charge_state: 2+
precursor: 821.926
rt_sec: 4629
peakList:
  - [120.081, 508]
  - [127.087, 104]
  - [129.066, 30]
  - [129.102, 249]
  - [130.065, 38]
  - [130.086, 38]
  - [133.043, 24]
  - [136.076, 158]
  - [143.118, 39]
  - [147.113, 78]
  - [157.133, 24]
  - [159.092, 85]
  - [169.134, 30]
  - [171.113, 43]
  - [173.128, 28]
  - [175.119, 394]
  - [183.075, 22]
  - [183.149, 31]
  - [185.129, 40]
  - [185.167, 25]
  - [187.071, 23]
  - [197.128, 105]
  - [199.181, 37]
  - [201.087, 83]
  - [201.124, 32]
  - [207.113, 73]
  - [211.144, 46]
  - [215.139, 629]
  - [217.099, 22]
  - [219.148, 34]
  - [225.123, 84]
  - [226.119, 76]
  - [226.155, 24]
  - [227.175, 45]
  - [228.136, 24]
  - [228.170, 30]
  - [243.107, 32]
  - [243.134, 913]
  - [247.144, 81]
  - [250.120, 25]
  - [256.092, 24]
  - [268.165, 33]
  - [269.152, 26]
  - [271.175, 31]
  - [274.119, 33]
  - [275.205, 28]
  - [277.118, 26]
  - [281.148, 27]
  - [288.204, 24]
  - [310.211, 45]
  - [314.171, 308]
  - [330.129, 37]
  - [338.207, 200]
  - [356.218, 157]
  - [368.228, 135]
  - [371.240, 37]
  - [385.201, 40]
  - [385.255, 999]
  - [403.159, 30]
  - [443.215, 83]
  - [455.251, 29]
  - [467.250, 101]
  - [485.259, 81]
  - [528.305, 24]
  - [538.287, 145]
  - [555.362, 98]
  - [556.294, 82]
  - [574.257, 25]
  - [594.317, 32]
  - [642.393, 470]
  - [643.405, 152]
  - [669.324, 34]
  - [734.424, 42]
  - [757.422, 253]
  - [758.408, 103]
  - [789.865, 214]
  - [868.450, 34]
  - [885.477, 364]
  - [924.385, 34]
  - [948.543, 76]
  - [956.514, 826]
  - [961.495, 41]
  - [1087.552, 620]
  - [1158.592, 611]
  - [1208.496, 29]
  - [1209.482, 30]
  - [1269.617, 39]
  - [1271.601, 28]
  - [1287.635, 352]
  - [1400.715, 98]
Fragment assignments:
143.118	GI-CO internal
171.113	GI internal
175.119	y1+
183.075	EA-H2O internal
183.149	IP-CO internal
199.181	LL-CO internal
201.087	EA internal
211.144	IP internal
215.139	a2+
225.123	b2-H2O+
227.175	LL internal
243.134	b2+
268.165	GIP internal
271.175	y2-NH3+
274.119	AMA internal
288.204	y2+
314.171	LEA internal
338.207	b3-H2O+
356.218	b3+
368.228	y3-NH3+
385.255	y3+
467.250	b4-H2O+
485.259	b4+
528.305	a5+
538.287	b5-H2O+
555.362	y5+
556.294	b5+
642.393	y6+
669.324	b6-H2O+
757.422	y7+
868.450	y8-NH3+
885.477	y8+
956.514	y9+
1087.552	y10+
1158.592	y11+
1269.617	y12-H2O+
1287.635	y12+
1400.715	y13+
Candidate: ELLEAMAQDSGIPLR
Confidence: confident, 99%
Modifications: none
Formula: C70H119N19O24S
Explained intensity: 72%
Bond coverage: 12 of 14
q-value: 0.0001
Order taken from the database: E1-L2, G11-I12

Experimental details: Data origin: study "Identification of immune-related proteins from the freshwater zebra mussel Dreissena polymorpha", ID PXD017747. Material from Dreissena polymorpha was analysed. Hemolymph centrifuged into hemocytes (Tri-reagent extraction) and plasma (acetone precipitation); short SDS-PAGE migration, single band, trypsin digestion; nanoLC C18 90 min gradient, Q Exactive HF data-dependent Top20, spectral counting. The enzyme used for digestion was trypsin. Measured on Q Exactive HF.